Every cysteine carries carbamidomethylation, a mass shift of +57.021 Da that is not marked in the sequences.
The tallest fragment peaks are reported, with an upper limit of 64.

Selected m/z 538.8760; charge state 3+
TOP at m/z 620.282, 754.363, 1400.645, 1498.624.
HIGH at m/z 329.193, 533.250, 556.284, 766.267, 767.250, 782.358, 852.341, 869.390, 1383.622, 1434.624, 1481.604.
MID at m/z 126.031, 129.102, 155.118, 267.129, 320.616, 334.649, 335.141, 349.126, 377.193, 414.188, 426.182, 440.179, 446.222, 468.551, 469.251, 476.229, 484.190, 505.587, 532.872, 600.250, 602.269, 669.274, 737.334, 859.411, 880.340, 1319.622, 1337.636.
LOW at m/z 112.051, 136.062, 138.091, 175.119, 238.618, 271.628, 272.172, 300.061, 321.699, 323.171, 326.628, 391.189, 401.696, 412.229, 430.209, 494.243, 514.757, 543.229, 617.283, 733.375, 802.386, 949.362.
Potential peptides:
* QPS[Phospho]HQGS[Phospho]ISGM[Oxidation]GPR (99%)
Mods: phosphorylation on S3, phosphorylation on S7 and oxidation on M11
Chemical formula: C58H97N21O27P2S
Monoisotopic mass: 1613.6059 Da
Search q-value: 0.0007
From protein: G-protein coupled receptors family 1 profile domain-containing protein (A0A913X7H3)
Protein positions: 374-387
Organism: Exaiptasia diaphana
Neutral mass: 1613.606 Da
Order not shown by the fragments: Q1-H4, Q5-I8
Peak identities:
y6	620.282
y5	533.250
y6-CH4SO	556.284
y3	329.193
y5-CH4SO	469.251
precursor-H2O+++	532.872
y4	476.229
b6-H2O++	349.126
y5++	267.129
y6-H2O	602.269
b5-H2O++	320.616
y9-H3PO4	859.411
y10++	543.229
b6-H3PO4	617.283
y8-H3PO4	802.386
y2	272.172
y4++	238.618
y4-CH4SO	412.229
y1	175.119
y9-H3PO4++	430.209
y8-H3PO4++	401.696

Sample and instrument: The sample derives from Exaiptasia diaphana. Experimental condition: material: whole anemones; extract: TiO2 phosphopeptide enrichment after high pH fractionation. Enzyme: trypsin. Peaks come from MaxQuant's processed lists, in which most multiply charged fragments are given as 1+.